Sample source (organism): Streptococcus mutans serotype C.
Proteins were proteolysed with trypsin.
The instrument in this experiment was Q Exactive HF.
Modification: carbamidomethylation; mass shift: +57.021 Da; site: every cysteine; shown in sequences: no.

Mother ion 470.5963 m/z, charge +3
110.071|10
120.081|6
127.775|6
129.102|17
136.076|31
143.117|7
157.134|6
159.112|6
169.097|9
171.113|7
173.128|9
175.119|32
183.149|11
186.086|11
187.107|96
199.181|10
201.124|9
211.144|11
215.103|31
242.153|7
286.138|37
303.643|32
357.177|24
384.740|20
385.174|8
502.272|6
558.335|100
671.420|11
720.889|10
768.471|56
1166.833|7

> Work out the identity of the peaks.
{"int(VA-CO)": 143.117, "int(VA)": 171.113, "y1": 175.119, "int(PI-CO)": 183.149, "int(GQ)": 186.086, "a2": 187.107, "int(PI)": 211.144, "b2": 215.103, "b3": 286.138, "b4": 357.177, "y7 2+": 384.740, "y5": 558.335, "y6": 671.420, "y7": 768.471}

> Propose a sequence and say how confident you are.
DVAALGDPIGQVVR (99%)

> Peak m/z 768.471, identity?
m/z: 768.471 | Ion: y7 | Description: the last 7 residues (PIGQVVR), charge 1+

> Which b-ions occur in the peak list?
b2, b3 and b4.

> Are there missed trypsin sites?
No missed cleavages.

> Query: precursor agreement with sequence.
Computed m/z 470.5964, giving -0.3 ppm error.